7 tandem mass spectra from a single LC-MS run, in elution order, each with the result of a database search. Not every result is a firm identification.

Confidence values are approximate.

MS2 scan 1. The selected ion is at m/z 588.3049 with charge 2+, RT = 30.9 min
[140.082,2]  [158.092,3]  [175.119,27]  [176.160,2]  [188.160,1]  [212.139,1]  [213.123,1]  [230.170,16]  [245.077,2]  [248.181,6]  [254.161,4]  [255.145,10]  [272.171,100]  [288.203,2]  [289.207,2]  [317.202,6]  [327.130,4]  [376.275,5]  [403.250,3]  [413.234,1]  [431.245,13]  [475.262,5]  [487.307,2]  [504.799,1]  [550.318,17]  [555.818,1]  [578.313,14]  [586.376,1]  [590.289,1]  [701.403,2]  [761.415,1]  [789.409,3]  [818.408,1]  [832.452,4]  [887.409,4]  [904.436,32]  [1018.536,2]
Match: (tmt)-SNFPNDPR
Confidence: 90%
Taxon: Drosophila melanogaster
What each peak is: 272.171 y2 | 904.436 b6 | 175.119 y1 | 550.318 a3 | 230.170 whole tag | 578.313 b3 | 431.245 b2 | 255.145 y2-NH3 | 317.202 b1 | 887.409 b6-NH3 | 254.161 y2-H2O | 327.130 PND internal | 789.409 b5 | 158.092 y1-NH3 | 403.250 a2 | 289.207 a1 | 761.415 a5 | 413.234 b2-H2O
Probably mixed in: (tmt)-SVAVDSNVR, 2+, precursor 588.33. Ions: 475.262 y4 | 487.307 b3 | 586.376 b4 | 590.289 y5 | 701.403 b5

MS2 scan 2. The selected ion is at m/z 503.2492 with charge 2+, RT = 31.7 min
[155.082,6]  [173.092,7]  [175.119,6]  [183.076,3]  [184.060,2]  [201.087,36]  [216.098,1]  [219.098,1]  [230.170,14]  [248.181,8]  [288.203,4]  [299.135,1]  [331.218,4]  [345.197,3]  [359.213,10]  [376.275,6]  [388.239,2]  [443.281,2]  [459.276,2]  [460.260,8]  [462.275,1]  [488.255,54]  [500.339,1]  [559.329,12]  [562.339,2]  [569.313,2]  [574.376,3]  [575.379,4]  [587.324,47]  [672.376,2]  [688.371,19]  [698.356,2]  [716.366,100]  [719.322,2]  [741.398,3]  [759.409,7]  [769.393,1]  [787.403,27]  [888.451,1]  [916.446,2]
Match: (tmt)-EEVEAEA
Confidence: 90%
What each peak is: 716.366 b4 | 488.255 b2 | 587.324 b3 | 201.087 y2-H2O | 787.403 b5 | 688.371 a4 | 230.170 whole tag | 559.329 a3 | 359.213 b1 | 460.260 a2 | 759.409 a5 | 331.218 a1 | 916.446 b6 | 569.313 b3-H2O | 698.356 b4-H2O | 219.098 y2 | 769.393 b5-H2O | 888.451 a6

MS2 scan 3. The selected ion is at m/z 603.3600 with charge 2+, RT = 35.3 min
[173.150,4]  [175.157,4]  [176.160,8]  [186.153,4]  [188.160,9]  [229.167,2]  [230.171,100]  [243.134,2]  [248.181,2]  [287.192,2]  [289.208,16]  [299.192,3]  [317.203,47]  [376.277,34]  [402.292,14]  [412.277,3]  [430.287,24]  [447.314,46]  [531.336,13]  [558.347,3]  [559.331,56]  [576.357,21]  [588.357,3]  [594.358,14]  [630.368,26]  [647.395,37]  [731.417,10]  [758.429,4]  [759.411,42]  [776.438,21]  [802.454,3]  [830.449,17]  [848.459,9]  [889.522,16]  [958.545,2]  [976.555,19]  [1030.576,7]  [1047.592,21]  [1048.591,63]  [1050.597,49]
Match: (tmt)-SIEAEAK(tmt)
Confidence: 75%
What each peak is: 230.171 whole tag | 559.331 b3 | 317.203 b1 | 447.314 y2 | 759.411 b5 | 647.395 y4 | 376.277 y1 | 630.368 b4 | 430.287 b2 | 576.357 y3 | 776.438 y5 | 830.449 b6 | 289.208 a1 | 889.522 y6 | 402.292 a2 | 594.358 p-H2O++ | 531.336 a3 | 731.417 a5 | 758.429 y5-H2O | 412.277 b2-H2O | 558.347 y3-H2O | 802.454 a6 | 243.134 IE internal

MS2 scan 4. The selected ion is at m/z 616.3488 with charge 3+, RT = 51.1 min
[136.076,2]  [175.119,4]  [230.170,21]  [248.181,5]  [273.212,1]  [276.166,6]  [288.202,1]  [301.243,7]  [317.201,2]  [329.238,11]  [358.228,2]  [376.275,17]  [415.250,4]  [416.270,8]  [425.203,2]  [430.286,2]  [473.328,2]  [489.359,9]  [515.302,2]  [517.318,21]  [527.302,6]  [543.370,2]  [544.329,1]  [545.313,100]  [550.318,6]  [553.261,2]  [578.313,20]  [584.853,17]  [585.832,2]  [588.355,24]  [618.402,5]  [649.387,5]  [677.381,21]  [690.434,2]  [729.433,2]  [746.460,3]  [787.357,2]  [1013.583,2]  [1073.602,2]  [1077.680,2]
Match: (tmt)-QGYVPPTEQEIK(tmt)
Confidence: 99%
Taxon: Drosophila melanogaster
What each peak is: 230.170 whole tag | 677.381 b4 | 578.313 b3 | 376.275 y1 | 489.359 y2 | 550.318 a3 | 649.387 a4 | 618.402 y3 | 415.250 b2 | 746.460 y4 | 358.228 b1 | 585.832 y8++ | 729.433 y4-NH3 | 1073.602 y7 | 136.076 imm(Y) | 553.261 PPTEQ internal | 425.203 PPTE internal

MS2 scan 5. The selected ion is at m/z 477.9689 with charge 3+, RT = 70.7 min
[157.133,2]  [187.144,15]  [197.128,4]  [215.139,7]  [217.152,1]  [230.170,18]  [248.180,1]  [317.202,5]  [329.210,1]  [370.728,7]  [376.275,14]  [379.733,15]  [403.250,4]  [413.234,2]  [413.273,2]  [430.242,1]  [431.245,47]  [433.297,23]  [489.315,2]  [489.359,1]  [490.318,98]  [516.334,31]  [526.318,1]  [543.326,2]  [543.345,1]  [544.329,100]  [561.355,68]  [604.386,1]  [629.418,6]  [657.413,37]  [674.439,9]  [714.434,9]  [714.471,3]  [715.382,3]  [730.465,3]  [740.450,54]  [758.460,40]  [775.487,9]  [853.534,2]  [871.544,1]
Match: (tmt)-GVASLNATIK(tmt)
Confidence: 45%
What each peak is: 544.329 b4 | 758.460 y5-NH3 | 657.413 b5 | 516.334 a4 | 230.170 whole tag | 379.733 y5-NH3++ | 376.275 y1 | 775.487 y5 | 629.418 a5 | 489.359 y2 | 871.544 y6-NH3 | 526.318 b4-H2O

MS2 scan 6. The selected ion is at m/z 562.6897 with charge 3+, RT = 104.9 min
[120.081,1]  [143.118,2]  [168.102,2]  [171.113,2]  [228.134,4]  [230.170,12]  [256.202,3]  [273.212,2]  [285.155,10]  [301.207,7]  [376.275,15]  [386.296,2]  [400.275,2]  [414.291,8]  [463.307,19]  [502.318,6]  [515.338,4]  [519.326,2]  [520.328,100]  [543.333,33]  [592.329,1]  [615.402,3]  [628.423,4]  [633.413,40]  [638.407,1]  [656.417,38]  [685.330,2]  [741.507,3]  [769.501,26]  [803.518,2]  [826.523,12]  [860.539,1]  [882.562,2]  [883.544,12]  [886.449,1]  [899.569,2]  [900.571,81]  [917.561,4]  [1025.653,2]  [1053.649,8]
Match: (tmt)-AIELLGGRIGTK(tmt)
Confidence: 90%
Taxon: Drosophila melanogaster
What each peak is: 520.328 b8++ | 656.417 b4 | 543.333 b3 | 769.501 b5 | 376.275 y1 | 826.523 b6 | 230.170 whole tag | 883.544 b7 | 414.291 b2 | 301.207 b1 | 228.134 LGG internal | 628.423 a4 | 515.338 a3 | 741.507 a5 | 171.113 LG internal | 386.296 a2 | 273.212 a1 | 899.569 y7-H2O | 143.118 LG-CO internal | 638.407 b4-H2O

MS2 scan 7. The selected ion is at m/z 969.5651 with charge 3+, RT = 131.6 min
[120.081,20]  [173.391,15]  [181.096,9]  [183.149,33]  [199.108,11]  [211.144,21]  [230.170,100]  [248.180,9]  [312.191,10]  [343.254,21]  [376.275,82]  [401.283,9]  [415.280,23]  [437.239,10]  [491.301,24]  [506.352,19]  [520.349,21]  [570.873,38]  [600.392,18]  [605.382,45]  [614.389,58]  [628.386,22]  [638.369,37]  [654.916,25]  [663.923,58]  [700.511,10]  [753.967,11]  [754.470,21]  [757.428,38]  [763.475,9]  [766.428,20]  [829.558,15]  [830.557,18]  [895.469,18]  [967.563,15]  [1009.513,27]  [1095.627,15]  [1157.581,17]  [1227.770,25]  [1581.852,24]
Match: (tmt)-LK(tmt)EPLTSVPTILFNEQFDK(tmt)
Confidence: 99%
Taxon: Drosophila melanogaster
What each peak is: 230.170 whole tag | 376.275 y1 | 614.389 b7++ | 663.923 b8++ | 605.382 b7-H2O++ | 570.873 b6++ | 638.369 y3 | 183.149 PL-CO internal | 1009.513 y6 | 654.916 b8-H2O++ | 1227.770 b7 | 491.301 y2 | 415.280 b3++ | 520.349 b5++ | 211.144 PL internal | 343.254 b1 | 766.428 y4 | 120.081 imm(F) | 895.469 y5 | 829.558 b3 | 199.108 PT internal | 753.967 b10-H2O++ | 312.191 PLT internal | 700.511 b2 | 181.096 PT-H2O internal

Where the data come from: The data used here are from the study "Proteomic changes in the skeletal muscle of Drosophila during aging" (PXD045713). The sample was sourced from Drosophila melanogaster. Cleaved with trypsin. Spectra were recorded on Orbitrap Fusion using HCD fragmentation.